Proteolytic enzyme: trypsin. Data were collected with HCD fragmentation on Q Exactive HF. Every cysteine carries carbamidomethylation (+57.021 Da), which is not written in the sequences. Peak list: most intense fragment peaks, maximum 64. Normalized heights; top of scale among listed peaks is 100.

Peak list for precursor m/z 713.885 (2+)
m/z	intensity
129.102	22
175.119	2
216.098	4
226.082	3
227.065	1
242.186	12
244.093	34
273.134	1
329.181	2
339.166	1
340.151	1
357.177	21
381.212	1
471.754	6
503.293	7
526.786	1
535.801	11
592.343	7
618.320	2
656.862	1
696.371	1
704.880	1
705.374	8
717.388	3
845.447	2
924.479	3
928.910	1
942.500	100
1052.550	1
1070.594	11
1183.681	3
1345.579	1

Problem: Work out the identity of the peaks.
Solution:
- y1 +R, 175.12
- y4 +QLS, 503.29
- y5 +D, 618.32
- y6 +V, 717.39
- y7 +Q, 845.45
- y8 +P, 942.50
- y8++, 471.75
- y9 +K, 1070.59
- y9++, 535.80
- y10 +L, 1183.68
- y10++, 592.34
- y11++ +E, 656.86
- b2 +NE, 244.09
- b3 +L, 357.18
- b8, 924.48
- b2-H2O, 226.08
- b2-NH3, 227.07
- b3-H2O, 339.17
- b3-NH3, 340.15
- a2, 216.10
- a3, 329.18
- precursor-H2O++, 704.88
- precursor-NH3++, 705.37
- internal LK, 242.19

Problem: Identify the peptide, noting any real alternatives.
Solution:
- NELKPQVDQLSR (99%)